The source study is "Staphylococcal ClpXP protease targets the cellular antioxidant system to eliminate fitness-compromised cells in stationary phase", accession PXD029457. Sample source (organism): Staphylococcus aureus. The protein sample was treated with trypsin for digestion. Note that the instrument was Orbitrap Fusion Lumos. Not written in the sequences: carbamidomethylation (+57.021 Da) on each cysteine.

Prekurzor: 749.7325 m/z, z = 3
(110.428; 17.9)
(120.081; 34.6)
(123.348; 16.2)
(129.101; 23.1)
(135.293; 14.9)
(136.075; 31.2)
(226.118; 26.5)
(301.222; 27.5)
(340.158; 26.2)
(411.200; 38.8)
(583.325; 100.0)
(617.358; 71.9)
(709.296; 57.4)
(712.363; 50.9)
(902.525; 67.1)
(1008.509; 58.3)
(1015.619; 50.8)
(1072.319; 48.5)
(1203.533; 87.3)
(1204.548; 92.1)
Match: M(ox)NNYGIPQNAIITIAGTVGVGK [0.60]
Measured neutral mass: 2246.176 Da
Explained peaks:
* 129.101 = y(1)-H2O
* 136.075 = Y immonium
* 411.200 = int(PQNA)
* 617.358 = y(7)
* 709.296 = b(6)
* 902.525 = y(10)
* 1015.619 = y(11)